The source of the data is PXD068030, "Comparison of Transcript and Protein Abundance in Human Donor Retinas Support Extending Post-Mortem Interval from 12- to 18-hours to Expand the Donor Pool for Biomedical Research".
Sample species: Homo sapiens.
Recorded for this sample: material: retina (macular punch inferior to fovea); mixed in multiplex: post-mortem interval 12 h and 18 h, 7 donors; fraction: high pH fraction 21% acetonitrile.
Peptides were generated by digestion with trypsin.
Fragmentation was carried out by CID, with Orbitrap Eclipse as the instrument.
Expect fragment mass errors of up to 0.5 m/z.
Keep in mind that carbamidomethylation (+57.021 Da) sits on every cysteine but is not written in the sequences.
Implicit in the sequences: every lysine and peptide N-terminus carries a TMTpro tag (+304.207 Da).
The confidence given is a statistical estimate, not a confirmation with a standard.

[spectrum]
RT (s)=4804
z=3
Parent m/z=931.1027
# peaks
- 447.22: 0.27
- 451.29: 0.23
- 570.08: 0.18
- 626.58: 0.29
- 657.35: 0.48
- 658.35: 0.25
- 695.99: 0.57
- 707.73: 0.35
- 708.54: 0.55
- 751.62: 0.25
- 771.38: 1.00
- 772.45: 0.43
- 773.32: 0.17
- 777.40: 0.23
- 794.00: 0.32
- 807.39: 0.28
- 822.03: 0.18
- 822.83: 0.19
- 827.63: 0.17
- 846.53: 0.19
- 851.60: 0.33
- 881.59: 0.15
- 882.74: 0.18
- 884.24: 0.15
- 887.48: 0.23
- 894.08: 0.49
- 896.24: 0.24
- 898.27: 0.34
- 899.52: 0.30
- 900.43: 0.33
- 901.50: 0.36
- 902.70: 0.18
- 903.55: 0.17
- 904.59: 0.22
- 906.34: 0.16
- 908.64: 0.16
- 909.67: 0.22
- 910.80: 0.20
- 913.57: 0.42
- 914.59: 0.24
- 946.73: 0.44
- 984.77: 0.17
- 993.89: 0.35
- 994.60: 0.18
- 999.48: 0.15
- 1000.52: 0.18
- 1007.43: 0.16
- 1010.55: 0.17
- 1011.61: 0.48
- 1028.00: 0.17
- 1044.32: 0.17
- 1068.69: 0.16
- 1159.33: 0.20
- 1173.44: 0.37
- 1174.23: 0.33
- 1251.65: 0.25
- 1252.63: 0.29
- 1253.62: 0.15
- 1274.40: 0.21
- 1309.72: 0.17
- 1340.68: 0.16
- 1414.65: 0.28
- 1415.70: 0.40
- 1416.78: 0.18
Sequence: VLM[+15.9949]EDDDLYSCMVENPISQGR [high, 90%]
Modified residues: oxidation on M3
Elemental formula: C110[13C]7H188N28[15N]2O42S3
Calculated monoisotopic mass: 2790.2835 Da
Share of listed intensity explained: 27%
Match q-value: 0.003
Protein: Hepatic and glial cell adhesion molecule (HEPACAM, Q14CZ8)
Protein positions: 207-227
Order taken from the database: V1-D7, C11-M12, P16-I17, S18-R21
Annotation: y4 447.22, y6 657.35, y7 771.38, y8 900.43, y9 999.48, y14²⁺ 827.63, b8 1251.65, b9 1414.65, b10²⁺ 751.62, b13²⁺ 946.73, b17²⁺ 1173.44, y6 13C 658.35, y7 13C 772.45